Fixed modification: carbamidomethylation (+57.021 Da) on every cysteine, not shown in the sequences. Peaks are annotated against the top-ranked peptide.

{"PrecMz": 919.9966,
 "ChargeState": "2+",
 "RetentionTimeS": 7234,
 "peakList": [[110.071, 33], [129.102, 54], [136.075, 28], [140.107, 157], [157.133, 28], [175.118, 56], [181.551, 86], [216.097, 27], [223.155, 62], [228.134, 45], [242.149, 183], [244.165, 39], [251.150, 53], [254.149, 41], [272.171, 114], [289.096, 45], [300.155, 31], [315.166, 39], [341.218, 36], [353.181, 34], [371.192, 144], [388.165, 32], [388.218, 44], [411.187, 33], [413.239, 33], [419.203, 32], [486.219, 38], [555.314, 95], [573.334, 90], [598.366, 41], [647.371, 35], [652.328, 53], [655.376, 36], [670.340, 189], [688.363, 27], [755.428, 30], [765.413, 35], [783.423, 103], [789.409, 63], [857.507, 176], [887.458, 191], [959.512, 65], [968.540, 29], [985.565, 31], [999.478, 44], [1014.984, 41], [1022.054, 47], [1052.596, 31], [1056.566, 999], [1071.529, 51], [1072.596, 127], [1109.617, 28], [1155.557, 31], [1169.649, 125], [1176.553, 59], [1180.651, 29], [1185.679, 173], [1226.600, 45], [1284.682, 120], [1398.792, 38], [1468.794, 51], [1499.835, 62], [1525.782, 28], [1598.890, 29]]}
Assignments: 157.133 is a(1) | 175.118 is y(1) | 242.149 is b(2) | 272.171 is y(2) | 300.155 is internal K[+56.0262]D | 353.181 is b(3)-H2O | 371.192 is b(3) | 413.239 is internal K[+56.0262]DI | 486.219 is internal GEK[+56.0262]D | 555.314 is b(4) | 573.334 is y(5) | 652.328 is b(5)-H2O | 670.340 is b(5) | 688.363 is y(6) | 755.428 is a(6) | 765.413 is b(6)-H2O | 783.423 is b(6) | 789.409 is y(7) | 959.512 is y(9) | 1056.566 is y(10) | 1169.649 is y(11) | 1284.682 is y(12) | 1468.794 is y(13)
Assignment: K[+56.0262]GEK[+56.0262]DIPGLTDTTVPR
Match confidence: 0.90
Mods: propionylation on K1 and propionylation on K4
Calculated monoisotopic mass: 1837.9785 Da
Matched intensity: 54%
Cleavages seen: 11 of 15
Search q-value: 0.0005
Organism: Homo sapiens
Measured neutral mass: 1837.979 Da
Residues the ladder does not order: K1-G2, G8-L9, T12-V14

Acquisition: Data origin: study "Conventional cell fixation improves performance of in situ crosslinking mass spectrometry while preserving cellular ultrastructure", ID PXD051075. Species in the dataset: Escherichia coli and Homo sapiens. Sample details: strain: A549; material: cells; treatment: 4% formaldehyde fixation; dose: 1 mM labeling reagent; time: 30 min labeling; medium: Ham's F-12K with 10% FBS. The protein sample was treated with trypsin for digestion. How were the spectra acquired? On Orbitrap Eclipse, using HCD.